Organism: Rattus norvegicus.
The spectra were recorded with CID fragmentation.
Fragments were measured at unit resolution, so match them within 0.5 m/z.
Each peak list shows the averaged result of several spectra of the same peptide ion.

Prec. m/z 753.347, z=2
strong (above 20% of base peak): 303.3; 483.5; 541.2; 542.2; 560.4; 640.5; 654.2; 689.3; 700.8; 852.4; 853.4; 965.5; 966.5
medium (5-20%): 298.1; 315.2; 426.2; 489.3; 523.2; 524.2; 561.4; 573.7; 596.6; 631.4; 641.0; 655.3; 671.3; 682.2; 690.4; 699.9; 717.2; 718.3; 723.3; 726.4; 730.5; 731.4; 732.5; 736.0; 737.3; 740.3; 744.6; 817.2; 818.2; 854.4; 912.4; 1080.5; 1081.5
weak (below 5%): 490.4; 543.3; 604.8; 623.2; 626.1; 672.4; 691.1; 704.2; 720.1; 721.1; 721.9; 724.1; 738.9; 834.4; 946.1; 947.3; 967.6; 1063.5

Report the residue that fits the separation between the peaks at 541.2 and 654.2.
A residue mass of 113.1, that of leucine or isoleucine (L/I), matches the observed gap of 113.0.

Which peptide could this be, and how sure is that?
{"Q(pyro)DAQDLYEAGEKR": 0.99}

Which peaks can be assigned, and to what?
* 298.1 = b3
* 303.3 = y2
* 426.2 = b4
* 483.5 = y8++
* 489.3 = y4
* 490.4 = y4 13C
* 523.2 = b5-H2O
* 524.2 = b5-NH3
* 541.2 = b5
* 542.2 = b5 13C
* 560.4 = y5
* 561.4 = y5 13C
* 604.8 = y10++
* 631.4 = y11-H2O++
* 640.5 = y11++
* 654.2 = b6
* 655.3 = b6 13C
* 671.3 = y6-H2O
* 689.3 = y6
* 690.4 = y6 13C
* 744.6 = p-H2O++
* 817.2 = b7
* 818.2 = b7 13C
* 834.4 = y7-H2O
* 852.4 = y7
* 853.4 = y7 13C
* 965.5 = y8
* 966.5 = y8 13C
* 1063.5 = y9-NH3
* 1080.5 = y9
* 1081.5 = y9 13C

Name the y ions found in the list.
y2, y4, y5, y6, y7, y8, y9, y10 and y11.

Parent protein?
Annexin A4 (Anxa4, P55260), residues 173 to 185.

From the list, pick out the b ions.
b3, b4, b5, b6 and b7.